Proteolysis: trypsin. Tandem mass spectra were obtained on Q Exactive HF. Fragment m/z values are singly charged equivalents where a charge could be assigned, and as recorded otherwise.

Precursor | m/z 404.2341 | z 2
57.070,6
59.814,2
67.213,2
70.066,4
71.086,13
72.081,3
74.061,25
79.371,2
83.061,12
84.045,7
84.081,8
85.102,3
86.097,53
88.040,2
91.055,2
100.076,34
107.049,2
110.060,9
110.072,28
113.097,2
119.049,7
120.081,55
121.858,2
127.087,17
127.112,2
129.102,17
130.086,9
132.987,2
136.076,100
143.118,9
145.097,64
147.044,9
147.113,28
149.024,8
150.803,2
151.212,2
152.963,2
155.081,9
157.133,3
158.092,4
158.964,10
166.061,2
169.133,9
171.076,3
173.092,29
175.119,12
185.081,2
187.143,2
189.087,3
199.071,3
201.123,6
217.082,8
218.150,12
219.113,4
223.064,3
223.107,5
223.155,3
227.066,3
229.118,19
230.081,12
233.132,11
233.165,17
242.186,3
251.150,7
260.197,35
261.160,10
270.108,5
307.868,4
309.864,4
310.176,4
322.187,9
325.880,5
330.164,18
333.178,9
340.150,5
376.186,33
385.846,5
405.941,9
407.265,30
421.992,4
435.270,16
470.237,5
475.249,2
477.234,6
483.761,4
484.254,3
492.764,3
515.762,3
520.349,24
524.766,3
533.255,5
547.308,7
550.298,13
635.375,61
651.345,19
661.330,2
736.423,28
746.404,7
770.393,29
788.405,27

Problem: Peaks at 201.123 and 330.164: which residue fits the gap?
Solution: They sit 129.041 apart, and that matches glutamate (E) (residue mass 129.043).

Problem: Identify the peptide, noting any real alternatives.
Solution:
- VTEAFLK (90%)

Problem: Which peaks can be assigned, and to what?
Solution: 147.113: y1; 260.197: y2; 407.265: y3; 201.123: b2; 330.164: b3; 129.102: y1-H2O; 130.086: y1-NH3; 242.186: y2-H2O; 72.081: imm(V); 74.061: imm(T); 84.045: imm(E-H2O); 84.081: imm(K-NH3); 86.097: imm(L/I); 120.081: imm(F)

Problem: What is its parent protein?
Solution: 3-demethylubiquinone-9 3-methyltransferase (NVIE_028870, A0A060HVT4), residues 137 to 143.

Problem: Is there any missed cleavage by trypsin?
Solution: Zero missed sites.